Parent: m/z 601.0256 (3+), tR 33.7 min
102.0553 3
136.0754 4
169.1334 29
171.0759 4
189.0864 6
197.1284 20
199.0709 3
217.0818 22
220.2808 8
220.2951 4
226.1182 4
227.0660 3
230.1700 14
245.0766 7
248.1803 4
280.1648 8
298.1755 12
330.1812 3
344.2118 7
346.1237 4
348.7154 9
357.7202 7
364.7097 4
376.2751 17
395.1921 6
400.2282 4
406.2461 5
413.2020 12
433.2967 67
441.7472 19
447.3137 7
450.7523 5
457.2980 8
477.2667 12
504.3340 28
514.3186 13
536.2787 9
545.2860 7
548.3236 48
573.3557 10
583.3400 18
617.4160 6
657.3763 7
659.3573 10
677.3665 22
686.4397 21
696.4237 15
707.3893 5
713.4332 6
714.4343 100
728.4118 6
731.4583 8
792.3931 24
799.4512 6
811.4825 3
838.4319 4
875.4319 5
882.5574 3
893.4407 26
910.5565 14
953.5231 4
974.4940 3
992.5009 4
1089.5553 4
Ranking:
1. [+229.1629]-QVAEAATAVNLGAK[+229.1629] 0.99
Modifications: a TMT 6/10/11-plex tag on the N-terminus and a TMT 6/10/11-plex tag on K14; Formula: C73[13C]8H139N19[15N]2O24; Calculated monoisotopic mass: 1800.0511 Da; Precursor mass error: +2.2 ppm; Intensity explained: 28%; Backbone bonds with an ion: 9 of 13; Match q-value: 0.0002; Measured neutral mass: 1800.055 Da
Fragment assignments:
102.0553 3 E immonium
136.0754 4 ?
169.1334 29 ?
171.0759 4 ?
189.0864 6 ?
197.1284 20 ?
199.0709 3 ?
217.0818 22 ?
220.2808 8 ?
220.2951 4 ?
226.1182 4 ?
227.0660 3 ?
230.1700 14 whole tag
245.0766 7 ?
248.1803 4 ?
280.1648 8 ?
298.1755 12 ?
330.1812 3 ?
344.2118 7 ?
346.1237 4 ?
348.7154 9 ?
357.7202 7 y5-NH3^2+
364.7097 4 ?
376.2751 17 y1
395.1921 6 ?
400.2282 4 ?
406.2461 5 ?
413.2020 12 ?
433.2967 67 ?
441.7472 19 ?
447.3137 7 y2
450.7523 5 ?
457.2980 8 b2
477.2667 12 ?
504.3340 28 y3
514.3186 13 ?
536.2787 9 ?
545.2860 7 ?
548.3236 48 ?
573.3557 10 ?
583.3400 18 ?
617.4160 6 y4
657.3763 7 b4
659.3573 10 ?
677.3665 22 ?
686.4397 21 ?
696.4237 15 ?
707.3893 5 ?
713.4332 6 ?
714.4343 100 y5-NH3
728.4118 6 b5
731.4583 8 y5
792.3931 24 ?
799.4512 6 b6
811.4825 3 ?
838.4319 4 ?
875.4319 5 ?
882.5574 3 ?
893.4407 26 ?
910.5565 14 ?
953.5231 4 b8-H2O
974.4940 3 ?
992.5009 4 ?
1089.5553 4 ?
Probably mixed in: [+229.1629]-NIGSLPVTDEDGK[+229.1629]/3 at m/z 601.67, with y2 433.2967, b3 514.3186, y3 548.3236, y4 677.3665, y5 792.3931, b6 811.4825, y6 893.4407, b7 910.5565, y8 1089.5553

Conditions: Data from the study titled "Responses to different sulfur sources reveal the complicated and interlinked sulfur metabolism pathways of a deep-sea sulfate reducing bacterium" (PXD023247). Sample from Oceanidesulfovibrio marinus. Proteins were cut into peptides with trypsin. The instrument was Q Exactive Plus, and the fragmentation method was HCD.